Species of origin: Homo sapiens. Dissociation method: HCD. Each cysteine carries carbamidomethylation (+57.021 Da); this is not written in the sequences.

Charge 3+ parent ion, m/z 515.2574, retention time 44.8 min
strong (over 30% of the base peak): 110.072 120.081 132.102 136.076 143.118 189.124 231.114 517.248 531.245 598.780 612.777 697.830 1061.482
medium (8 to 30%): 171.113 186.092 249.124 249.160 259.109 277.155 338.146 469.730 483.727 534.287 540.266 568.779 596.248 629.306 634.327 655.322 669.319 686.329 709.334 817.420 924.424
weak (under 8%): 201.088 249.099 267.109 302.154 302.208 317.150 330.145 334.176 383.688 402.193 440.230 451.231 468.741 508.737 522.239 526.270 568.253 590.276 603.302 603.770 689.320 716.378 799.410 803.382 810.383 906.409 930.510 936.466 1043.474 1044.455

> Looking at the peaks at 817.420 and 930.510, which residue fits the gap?
Gap of 113.090 observed, consistent with residue mass 113.084 for leucine or isoleucine (L/I).

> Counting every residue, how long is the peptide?
Length: 13 residues.

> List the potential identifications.
EFAEHITNHYLGL
Conf.: 99%
Close rivals: none close

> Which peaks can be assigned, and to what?
imm(H)	110.072
imm(F)	120.081
y1	132.102
imm(Y)	136.076
y2-H2O	171.113
y2	189.124
internal AE	201.088
internal EH-H2O	249.099
a2	249.124
internal YL-CO	249.160
b2-H2O	259.109
internal EH	267.109
internal YL	277.155
y3	302.208
b3-H2O	330.145
internal YLG	334.176
internal AEH	338.146
internal AEHI	451.231
b9-H2O++	531.245
y9++	534.287
b5-H2O	596.248
b10-H2O++	612.777
y11++	634.327
b11-H2O++	669.319
b12-H2O++	697.830
b6-H2O	709.334
y6	716.378
y7-H2O	799.410
b7-H2O	810.383
y7	817.420
b8-H2O	924.424
y8	930.510
b9-H2O	1061.482

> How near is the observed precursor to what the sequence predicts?
The error is +2.4 ppm relative to the theoretical m/z of 515.2562.